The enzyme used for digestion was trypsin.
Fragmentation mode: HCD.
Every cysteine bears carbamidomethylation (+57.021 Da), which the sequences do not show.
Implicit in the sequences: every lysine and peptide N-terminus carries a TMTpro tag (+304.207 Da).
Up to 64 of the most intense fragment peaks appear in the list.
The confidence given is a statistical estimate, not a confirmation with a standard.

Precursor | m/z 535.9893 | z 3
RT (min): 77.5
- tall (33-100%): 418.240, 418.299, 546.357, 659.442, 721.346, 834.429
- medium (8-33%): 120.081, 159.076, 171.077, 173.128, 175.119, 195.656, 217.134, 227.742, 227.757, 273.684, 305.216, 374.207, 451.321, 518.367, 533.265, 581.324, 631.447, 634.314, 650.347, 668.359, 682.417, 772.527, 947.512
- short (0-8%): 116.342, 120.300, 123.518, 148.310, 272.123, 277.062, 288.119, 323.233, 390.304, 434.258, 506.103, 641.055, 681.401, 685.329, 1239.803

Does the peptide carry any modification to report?
Negative.

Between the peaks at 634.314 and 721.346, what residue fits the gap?
The separation is 87.032, consistent with serine (S) at residue mass 87.032.

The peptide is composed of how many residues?
12 residues in total.

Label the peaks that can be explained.
y1+ +R 175.12, y4+ +ATA 418.24, y5+ +D 533.27, y6+ +T 634.31, y7+ +S 721.35, y8+ +I 834.43, y9+ +L 947.51, b1+ +I 418.30, b2+ +Q 546.36, b3+ +L 659.44, b4+ +L 772.53, a1+ 390.30, a2+ 518.37, a3+ 631.45, internal-TDA 288.12, tag ion 305.22

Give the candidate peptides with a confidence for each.
IQLLISTDATAR, probability 0.99

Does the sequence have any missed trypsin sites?
No missed sites.

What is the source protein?
ATP-dependent RNA helicase DDX51 (DDX51, Q8N8A6), residues 556 to 567.